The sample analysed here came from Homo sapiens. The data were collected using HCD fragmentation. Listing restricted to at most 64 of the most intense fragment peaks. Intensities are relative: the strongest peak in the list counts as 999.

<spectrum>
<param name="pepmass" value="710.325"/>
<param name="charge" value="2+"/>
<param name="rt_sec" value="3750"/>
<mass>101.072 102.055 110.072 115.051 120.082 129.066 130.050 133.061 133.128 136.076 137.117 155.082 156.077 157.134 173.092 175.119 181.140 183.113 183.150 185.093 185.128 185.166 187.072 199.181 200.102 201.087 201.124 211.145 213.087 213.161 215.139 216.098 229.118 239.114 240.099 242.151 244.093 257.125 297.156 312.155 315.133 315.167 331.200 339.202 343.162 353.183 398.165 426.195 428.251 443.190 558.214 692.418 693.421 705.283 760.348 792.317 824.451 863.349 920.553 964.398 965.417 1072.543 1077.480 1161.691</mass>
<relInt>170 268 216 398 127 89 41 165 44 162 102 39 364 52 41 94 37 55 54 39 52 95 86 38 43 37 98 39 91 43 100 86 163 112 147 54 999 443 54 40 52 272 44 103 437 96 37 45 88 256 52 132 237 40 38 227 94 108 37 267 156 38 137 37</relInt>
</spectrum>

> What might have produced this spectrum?
GGEVITASFDGETH
How sure: confident, 99%
Other possibilities: -

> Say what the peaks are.
102.06 imm(E), 110.07 imm(H), 115.05 b2, 120.08 imm(F), 155.08 int TA-H2O, 156.08 y1, 173.09 int TA, 185.17 int VI-CO, 187.07 int GE, 201.12 int EV-CO, 213.16 int VI, 215.14 int IT, 216.10 a3, 229.12 int EV, 239.11 y2-H2O, 244.09 b3, 257.13 y2, 315.17 a4, 343.16 b4, 443.19 y4, 558.21 y5, 705.28 y6, 792.32 y7, 863.35 y8, 964.40 y9, 1077.48 y10